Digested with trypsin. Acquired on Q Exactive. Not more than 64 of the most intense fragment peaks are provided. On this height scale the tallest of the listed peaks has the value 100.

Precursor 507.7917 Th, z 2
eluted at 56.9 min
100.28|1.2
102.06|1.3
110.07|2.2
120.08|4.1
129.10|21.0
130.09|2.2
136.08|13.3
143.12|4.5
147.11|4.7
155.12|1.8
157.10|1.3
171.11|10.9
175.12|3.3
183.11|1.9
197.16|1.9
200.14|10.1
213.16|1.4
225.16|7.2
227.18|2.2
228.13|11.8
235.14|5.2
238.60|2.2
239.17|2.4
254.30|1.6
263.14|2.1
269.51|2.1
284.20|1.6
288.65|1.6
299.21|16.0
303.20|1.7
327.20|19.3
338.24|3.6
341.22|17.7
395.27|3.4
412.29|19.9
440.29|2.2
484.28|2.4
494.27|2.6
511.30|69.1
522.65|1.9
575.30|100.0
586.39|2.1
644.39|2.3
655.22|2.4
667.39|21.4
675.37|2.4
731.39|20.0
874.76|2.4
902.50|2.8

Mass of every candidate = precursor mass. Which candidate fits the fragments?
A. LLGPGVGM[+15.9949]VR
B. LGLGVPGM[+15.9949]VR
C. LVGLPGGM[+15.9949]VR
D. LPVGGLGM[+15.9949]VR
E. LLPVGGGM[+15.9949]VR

Choice B, LGLGVPGM[+15.9949]VR.

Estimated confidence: 0.95
Annotated peaks: 143.12 a(2) | 171.11 b(2) | 175.12 y(1) | 228.13 int(GLG) | 284.20 b(3) | 327.20 int(GLGV) | 341.22 b(4) | 412.29 a(5) | 440.29 b(5) | 511.30 y(5)-CH4SO | 575.30 y(5) | 667.39 y(7)-CH4SO | 731.39 y(7)